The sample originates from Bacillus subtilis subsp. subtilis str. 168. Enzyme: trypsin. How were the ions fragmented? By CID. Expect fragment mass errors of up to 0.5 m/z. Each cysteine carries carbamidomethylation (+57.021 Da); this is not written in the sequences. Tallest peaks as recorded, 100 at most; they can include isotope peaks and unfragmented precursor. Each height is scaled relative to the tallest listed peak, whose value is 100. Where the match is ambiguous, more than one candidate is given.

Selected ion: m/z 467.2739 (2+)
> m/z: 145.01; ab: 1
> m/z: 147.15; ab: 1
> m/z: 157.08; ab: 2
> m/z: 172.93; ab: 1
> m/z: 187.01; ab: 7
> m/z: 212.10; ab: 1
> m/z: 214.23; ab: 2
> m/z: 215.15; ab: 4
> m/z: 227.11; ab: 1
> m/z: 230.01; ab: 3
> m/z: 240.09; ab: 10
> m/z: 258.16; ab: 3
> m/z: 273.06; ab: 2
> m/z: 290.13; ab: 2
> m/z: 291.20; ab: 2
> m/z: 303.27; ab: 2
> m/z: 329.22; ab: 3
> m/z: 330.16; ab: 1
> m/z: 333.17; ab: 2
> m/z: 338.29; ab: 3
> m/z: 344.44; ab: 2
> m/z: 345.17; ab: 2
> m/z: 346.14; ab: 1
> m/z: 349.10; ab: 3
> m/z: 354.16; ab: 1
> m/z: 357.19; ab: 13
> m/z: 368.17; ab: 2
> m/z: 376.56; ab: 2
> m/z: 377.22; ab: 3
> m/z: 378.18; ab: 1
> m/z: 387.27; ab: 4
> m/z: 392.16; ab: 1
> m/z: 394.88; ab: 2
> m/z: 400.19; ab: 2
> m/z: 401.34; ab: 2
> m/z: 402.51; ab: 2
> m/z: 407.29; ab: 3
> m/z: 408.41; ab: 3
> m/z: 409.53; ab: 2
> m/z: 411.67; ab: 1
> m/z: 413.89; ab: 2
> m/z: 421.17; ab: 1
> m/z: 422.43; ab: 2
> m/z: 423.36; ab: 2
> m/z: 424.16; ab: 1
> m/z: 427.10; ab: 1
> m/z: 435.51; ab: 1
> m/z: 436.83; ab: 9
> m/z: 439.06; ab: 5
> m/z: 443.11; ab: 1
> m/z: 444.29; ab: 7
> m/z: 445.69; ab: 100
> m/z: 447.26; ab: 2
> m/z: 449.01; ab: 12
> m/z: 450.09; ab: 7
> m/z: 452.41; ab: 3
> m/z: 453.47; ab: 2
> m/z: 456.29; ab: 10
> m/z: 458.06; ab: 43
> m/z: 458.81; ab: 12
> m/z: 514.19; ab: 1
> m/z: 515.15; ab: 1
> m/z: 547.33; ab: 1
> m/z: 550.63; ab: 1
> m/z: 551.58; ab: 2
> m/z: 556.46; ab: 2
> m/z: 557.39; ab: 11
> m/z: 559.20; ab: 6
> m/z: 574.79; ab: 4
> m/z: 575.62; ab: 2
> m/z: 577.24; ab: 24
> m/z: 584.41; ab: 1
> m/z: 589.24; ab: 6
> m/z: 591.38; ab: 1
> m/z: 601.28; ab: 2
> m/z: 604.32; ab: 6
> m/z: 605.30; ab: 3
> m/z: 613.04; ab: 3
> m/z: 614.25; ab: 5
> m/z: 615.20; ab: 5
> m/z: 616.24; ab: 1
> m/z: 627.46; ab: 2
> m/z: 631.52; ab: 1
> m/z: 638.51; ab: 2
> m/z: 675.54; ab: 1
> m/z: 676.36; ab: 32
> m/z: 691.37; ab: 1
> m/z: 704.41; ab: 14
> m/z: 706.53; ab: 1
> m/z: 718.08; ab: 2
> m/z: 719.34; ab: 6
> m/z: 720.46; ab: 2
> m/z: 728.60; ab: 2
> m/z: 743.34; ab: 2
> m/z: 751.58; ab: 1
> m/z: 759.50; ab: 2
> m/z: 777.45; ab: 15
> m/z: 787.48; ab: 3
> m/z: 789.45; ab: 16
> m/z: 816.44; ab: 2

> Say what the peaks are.
357.19 y3, 456.29 y4, 557.39 y5, 777.45 y7, 214.23 b2, 377.22 b3, 577.24 b5, 787.48 b7, 559.20 b5-H2O, 349.10 a3, 458.06 precursor-H2O++

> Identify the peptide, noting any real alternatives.
(carb)-LGYTVPIK 85%; else other 15%

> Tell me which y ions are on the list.
y3, y4, y5 and y7.

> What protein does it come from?
Carboxylesterase (est, O32232), residues 102 to 109.

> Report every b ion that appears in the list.
b2, b3, b5 and b7.